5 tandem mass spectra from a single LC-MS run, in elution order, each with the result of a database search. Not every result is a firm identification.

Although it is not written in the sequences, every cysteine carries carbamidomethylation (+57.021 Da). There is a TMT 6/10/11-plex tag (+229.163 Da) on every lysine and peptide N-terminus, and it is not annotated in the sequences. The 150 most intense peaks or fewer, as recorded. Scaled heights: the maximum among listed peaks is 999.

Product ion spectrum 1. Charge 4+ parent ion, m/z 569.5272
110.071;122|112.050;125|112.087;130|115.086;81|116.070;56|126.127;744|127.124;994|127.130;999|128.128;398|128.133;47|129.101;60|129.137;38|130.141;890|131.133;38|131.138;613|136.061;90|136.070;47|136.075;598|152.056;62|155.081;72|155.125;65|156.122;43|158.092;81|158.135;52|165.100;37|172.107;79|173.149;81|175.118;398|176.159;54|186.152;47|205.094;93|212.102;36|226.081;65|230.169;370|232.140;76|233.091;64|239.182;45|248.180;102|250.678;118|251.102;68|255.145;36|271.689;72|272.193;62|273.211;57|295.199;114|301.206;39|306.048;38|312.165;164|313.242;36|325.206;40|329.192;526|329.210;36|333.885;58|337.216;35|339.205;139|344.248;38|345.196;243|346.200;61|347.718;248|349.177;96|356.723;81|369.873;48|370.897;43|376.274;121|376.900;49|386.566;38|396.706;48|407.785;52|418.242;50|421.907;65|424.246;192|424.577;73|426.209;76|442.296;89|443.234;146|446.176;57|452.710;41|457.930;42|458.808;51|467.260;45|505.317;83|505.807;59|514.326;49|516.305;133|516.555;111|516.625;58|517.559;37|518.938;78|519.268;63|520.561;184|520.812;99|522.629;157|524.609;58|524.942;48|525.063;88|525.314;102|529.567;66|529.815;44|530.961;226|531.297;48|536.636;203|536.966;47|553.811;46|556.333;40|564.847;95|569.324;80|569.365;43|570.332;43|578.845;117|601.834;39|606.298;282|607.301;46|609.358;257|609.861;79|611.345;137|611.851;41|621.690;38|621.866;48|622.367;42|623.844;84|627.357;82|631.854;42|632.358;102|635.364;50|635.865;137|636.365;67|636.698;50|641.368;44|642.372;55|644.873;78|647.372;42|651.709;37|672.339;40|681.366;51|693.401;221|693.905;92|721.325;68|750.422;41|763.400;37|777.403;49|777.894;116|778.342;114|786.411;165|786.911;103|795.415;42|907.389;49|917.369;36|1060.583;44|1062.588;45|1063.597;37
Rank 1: RKAS[Phospho]GSENEGDYNPGR
Assignment confidence: 0.90
Other candidates: RKASGS[Phospho]ENEGDYNPGR (0.10)
Localization is not certain.
Mods: phosphorylation on S4
Monoisotopic mass: 2274.0796 Da
Precursor mass error: +0.0 ppm
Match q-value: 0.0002
Species: Homo sapiens
Measured neutral mass: 2274.080 Da
Explained peaks (first sequence): 112.087 is imm(R-NH3), 126.127 is tag reporter, 127.124 is tag reporter, 127.130 is tag reporter, 128.128 is tag reporter, 128.133 is tag reporter, 129.137 is tag reporter, 130.141 is tag reporter, 131.133 is tag reporter, 131.138 is tag reporter, 136.075 is imm(Y), 158.092 is y1-NH3, 165.100 is y3^2+, 175.118 is y1, 230.169 is tag ion, 232.140 is y2, 312.165 is y3-NH3, 329.192 is y3, 407.785 is b3^2+, 426.209 is y4-NH3, 442.296 is b4-H3PO4^2+, 443.234 is y4, 514.326 is b6-H3PO4^2+, 578.845 is b7-H3PO4^2+, 606.298 is y5, 607.301 is y5 iso1, 635.865 is b8-H3PO4^2+, 636.365 is b8-H3PO4^2+ iso1, 721.325 is y6, 778.342 is y7, 786.411 is b11-H3PO4^2+, 786.911 is b11-H3PO4^2+ iso1, 907.389 is y8

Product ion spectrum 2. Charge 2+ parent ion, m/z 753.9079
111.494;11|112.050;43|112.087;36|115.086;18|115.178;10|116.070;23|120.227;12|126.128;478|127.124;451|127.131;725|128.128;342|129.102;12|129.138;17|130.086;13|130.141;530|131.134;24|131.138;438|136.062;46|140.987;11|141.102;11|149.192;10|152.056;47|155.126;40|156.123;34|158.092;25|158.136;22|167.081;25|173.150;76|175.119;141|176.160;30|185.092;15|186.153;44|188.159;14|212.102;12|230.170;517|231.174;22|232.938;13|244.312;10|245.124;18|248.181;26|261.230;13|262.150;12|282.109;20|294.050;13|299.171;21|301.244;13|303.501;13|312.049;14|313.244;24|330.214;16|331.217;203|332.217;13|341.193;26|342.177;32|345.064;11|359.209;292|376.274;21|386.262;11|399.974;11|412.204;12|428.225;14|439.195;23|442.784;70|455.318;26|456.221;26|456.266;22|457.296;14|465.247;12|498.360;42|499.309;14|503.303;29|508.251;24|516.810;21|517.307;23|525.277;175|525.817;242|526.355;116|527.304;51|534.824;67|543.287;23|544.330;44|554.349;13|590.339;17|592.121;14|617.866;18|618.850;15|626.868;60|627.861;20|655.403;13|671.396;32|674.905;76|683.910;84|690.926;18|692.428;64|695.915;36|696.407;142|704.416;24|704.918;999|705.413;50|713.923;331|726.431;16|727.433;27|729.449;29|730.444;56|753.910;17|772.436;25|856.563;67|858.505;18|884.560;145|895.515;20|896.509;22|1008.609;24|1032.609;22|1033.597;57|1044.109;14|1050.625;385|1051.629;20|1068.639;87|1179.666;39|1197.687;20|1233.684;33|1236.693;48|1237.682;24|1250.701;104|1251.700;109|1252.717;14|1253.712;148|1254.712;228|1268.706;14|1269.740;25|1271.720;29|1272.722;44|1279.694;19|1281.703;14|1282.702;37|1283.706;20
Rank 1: EPAKPSPS[Phospho]R
Assignment confidence: 0.55
Other candidates: EPAKPS[Phospho]PSR (0.45)
Localization is not certain.
Species: Homo sapiens
Measured neutral mass: 1505.801 Da
Explained peaks (first sequence): 112.087 is imm(R-NH3), 126.128 is tag reporter, 127.124 is tag reporter, 127.131 is tag reporter, 128.128 is tag reporter, 129.138 is tag reporter, 130.141 is tag reporter, 131.134 is tag reporter, 131.138 is tag reporter, 158.092 is y1-NH3, 167.081 is internal-PS-H2O, 175.119 is y1, 185.092 is internal-PS, 230.170 is tag ion, 231.174 is tag ion iso1, 331.217 is a1, 332.217 is a1 iso1, 341.193 is y3-H3PO4, 359.209 is b1, 428.225 is y4-H3PO4, 442.784 is b4^2+, 455.318 is internal-KP, 456.266 is b2, 499.309 is a3, 525.277 is y5-H3PO4, 525.817 is b6-H2O^2+, 526.355 is internal-PAK, 527.304 is b3, 534.824 is b6^2+, 617.866 is b8-H3PO4^2+, 704.918 is precursor-H3PO4^2+, 753.910 is precursor^2+, 856.563 is a4, 884.560 is b4, 1050.625 is b6-H2O, 1051.629 is b6-H2O iso1, 1068.639 is b6

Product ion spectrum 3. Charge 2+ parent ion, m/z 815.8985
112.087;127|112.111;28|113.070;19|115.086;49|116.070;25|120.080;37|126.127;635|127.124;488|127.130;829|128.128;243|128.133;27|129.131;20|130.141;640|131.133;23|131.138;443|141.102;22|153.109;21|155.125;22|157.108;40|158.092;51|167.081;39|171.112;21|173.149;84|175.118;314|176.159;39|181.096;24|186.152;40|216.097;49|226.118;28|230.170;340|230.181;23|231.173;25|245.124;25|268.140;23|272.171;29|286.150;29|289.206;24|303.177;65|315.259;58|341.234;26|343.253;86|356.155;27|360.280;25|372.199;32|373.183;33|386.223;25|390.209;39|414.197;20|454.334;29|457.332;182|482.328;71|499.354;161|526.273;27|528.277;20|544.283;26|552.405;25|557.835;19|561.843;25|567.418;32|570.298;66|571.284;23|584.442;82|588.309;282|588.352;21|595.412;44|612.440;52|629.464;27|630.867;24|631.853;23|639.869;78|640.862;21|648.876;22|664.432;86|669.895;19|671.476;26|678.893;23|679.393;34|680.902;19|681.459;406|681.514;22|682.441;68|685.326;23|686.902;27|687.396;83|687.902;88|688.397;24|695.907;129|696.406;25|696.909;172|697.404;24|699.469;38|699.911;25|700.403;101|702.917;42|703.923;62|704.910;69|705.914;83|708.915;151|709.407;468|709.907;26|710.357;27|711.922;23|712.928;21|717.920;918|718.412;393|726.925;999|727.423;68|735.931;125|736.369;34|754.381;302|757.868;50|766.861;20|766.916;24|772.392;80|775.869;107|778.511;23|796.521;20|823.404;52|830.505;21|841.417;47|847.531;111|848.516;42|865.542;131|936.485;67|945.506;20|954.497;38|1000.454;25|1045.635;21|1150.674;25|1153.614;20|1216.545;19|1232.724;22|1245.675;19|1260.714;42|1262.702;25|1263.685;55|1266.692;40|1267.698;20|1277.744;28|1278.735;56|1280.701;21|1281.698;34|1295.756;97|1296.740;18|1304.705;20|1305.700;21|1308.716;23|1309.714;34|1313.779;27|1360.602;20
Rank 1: LRLS[Phospho]PS[Phospho]PTSQR
Assignment confidence: 0.95
Other candidates: none found
Mods: phosphorylation on S4 and phosphorylation on S6
Monoisotopic mass: 1629.7844 Da
Precursor mass error: -1.2 ppm
Species: Homo sapiens
Measured neutral mass: 1629.782 Da
Explained peaks: 112.087 is imm(R-NH3), 126.127 is tag reporter, 127.124 is tag reporter, 127.130 is tag reporter, 128.128 is tag reporter, 128.133 is tag reporter, 129.131 is tag reporter, 130.141 is tag reporter, 131.133 is tag reporter, 131.138 is tag reporter, 157.108 is y1-H2O, 158.092 is y1-NH3, 175.118 is y1, 230.170 is tag ion, 231.173 is tag ion iso1, 286.150 is y2-NH3, 303.177 is y2, 315.259 is a1, 343.253 is b1, 372.199 is y3-H2O, 373.183 is y3-NH3, 390.209 is y3, 414.197 is internal-PTSQ, 482.328 is b2-NH3, 499.354 is b2, 570.298 is y5-H2O, 571.284 is y5-NH3, 584.442 is a3, 588.309 is y5, 595.412 is b3-NH3, 612.440 is b3, 681.459 is b4-H3PO4, 754.381 is y7-H3PO4, 766.916 is precursor-H3PO4^2+, 778.511 is b5-H3PO4, 945.506 is b6-H3PO4

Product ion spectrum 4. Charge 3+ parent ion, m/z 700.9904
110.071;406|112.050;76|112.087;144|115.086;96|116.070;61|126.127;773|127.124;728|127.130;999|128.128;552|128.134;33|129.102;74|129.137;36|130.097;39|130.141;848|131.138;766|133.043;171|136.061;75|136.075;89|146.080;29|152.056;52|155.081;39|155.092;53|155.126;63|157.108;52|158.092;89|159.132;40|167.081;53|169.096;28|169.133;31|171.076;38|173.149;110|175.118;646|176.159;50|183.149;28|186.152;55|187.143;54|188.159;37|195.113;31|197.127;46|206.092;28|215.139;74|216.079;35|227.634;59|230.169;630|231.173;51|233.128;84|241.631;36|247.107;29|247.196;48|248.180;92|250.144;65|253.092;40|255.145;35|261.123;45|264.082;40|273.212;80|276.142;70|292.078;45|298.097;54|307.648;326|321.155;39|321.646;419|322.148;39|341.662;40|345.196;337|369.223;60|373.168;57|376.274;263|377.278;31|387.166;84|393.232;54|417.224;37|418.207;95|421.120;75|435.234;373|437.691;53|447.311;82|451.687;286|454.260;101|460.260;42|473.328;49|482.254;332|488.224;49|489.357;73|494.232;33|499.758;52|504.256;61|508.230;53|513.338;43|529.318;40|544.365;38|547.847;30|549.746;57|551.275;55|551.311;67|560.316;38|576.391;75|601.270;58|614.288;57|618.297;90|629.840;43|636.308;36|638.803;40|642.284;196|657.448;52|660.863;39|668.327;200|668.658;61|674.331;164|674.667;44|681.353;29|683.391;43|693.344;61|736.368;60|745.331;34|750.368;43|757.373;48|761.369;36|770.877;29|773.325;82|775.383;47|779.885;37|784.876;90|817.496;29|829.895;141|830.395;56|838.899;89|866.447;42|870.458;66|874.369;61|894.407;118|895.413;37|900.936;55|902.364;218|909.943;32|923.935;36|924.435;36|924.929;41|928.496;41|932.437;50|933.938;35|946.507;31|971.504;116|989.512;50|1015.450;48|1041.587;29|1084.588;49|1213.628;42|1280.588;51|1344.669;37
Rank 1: DHCMEITIRNS[Phospho]PYR
Assignment confidence: 0.99
Other candidates: none found
Mods: phosphorylation on S11
Monoisotopic mass: 2099.9485 Da
Precursor mass error: +0.4 ppm
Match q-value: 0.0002
Species: Homo sapiens
Measured neutral mass: 2099.949 Da
Explained peaks: 110.071 is imm(H), 112.087 is imm(R-NH3), 126.127 is tag reporter, 127.124 is tag reporter, 127.130 is tag reporter, 128.128 is tag reporter, 128.134 is tag reporter, 129.137 is tag reporter, 130.141 is tag reporter, 131.138 is tag reporter, 133.043 is imm(C(cam)), 136.075 is imm(Y), 157.108 is y1-H2O, 158.092 is y1-NH3, 175.118 is y1, 187.143 is internal-IT-CO, 197.127 is internal-IT-H2O, 215.139 is internal-IT, 230.169 is tag ion, 231.173 is tag ion iso1, 233.128 is internal-PY-CO, 241.631 is b2^2+, 261.123 is internal-PY, 264.082 is internal-CM-CO, 292.078 is internal-CM, 298.097 is internal-HC, 321.155 is y2-NH3, 321.646 is b3^2+, 322.148 is b3^2+ iso1, 345.196 is b1, 387.166 is b4^2+, 417.224 is y3-H2O, 418.207 is y3-NH3, 421.120 is internal-CME, 435.234 is y3, 451.687 is b5^2+, 454.260 is a2, 482.254 is b2, 504.256 is y4-H3PO4, 508.230 is b6^2+, 549.746 is b7-H2O^2+, 551.311 is y9-H3PO4^2+, 614.288 is a3, 618.297 is y5-H3PO4, 642.284 is b3, 668.327 is precursor-H3PO4^3+, 668.658 is precursor-H3PO4^3+ iso1, 681.353 is y11-H3PO4^2+, 693.344 is b9^2+, 745.331 is a4, 750.368 is b10^2+, 761.369 is y12-H3PO4^2+, 773.325 is b4, 784.876 is b11-H3PO4^2+, 829.895 is y13-H3PO4^2+, 830.395 is y13-H3PO4^2+ iso1, 874.369 is a5, 902.364 is b5, 1015.450 is b6

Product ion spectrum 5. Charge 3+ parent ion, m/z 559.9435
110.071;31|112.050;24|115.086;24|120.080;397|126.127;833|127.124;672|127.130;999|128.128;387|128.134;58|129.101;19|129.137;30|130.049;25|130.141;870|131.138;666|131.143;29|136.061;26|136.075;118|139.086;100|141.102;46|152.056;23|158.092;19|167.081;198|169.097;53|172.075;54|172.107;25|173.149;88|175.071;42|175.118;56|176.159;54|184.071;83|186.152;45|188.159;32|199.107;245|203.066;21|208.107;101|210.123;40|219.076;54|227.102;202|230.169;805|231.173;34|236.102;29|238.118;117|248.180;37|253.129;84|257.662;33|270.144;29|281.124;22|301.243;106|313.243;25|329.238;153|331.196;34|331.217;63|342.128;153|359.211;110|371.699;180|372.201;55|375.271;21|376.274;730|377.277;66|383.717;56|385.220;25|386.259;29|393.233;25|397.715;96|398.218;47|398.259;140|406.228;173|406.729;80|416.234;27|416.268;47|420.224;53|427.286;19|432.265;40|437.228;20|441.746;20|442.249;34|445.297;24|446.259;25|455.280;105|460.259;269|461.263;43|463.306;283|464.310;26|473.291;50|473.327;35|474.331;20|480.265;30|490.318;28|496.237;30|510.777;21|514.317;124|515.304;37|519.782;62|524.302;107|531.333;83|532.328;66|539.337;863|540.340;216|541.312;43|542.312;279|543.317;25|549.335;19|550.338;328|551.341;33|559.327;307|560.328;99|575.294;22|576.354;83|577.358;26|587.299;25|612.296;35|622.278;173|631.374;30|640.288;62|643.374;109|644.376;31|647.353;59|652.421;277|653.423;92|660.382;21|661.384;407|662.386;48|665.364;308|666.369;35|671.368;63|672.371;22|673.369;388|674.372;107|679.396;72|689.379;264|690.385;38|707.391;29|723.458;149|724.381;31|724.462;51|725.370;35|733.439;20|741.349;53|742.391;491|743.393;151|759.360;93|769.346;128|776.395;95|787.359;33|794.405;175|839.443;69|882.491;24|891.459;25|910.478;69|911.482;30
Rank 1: VS[Phospho]GSFPEDSSK
Assignment confidence: 0.85
Other candidates: VSGS[Phospho]FPEDSSK (0.15)
Localization is not certain.
Mods: phosphorylation on S2
Monoisotopic mass: 1676.8064 Da
Precursor mass error: +1.3 ppm
Species: Homo sapiens
Measured neutral mass: 1676.809 Da
Explained peaks (first sequence): 120.080 is imm(F), 126.127 is tag reporter, 127.124 is tag reporter, 127.130 is tag reporter, 128.128 is tag reporter, 128.134 is tag reporter, 129.137 is tag reporter, 130.141 is tag reporter, 131.138 is tag reporter, 131.143 is tag reporter, 230.169 is tag ion, 231.173 is tag ion iso1, 301.243 is a1, 329.238 is b1, 342.128 is internal-PED, 376.274 is y1, 377.277 is y1 iso1, 398.259 is b2-H3PO4, 437.228 is y6-H2O^2+, 445.297 is y2-H2O, 455.280 is b3-H3PO4, 463.306 is y2, 464.310 is y2 iso1, 496.237 is b2, 532.328 is y3-H2O, 542.312 is b4-H3PO4, 543.317 is b4-H3PO4 iso1, 550.338 is y3, 551.341 is y3 iso1, 612.296 is a4, 622.278 is b4-H2O, 640.288 is b4, 647.353 is y4-H2O, 665.364 is y4, 666.369 is y4 iso1, 689.379 is b5-H3PO4, 690.385 is b5-H3PO4 iso1, 759.360 is a5, 769.346 is b5-H2O, 776.395 is y5-H2O, 787.359 is b5, 794.405 is y5, 891.459 is y6

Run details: organism=Homo sapiens. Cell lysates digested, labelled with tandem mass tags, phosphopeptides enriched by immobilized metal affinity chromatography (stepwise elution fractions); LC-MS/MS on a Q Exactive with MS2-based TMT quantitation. The proteins were cleaved with trypsin. Instrument for these spectra: Q Exactive.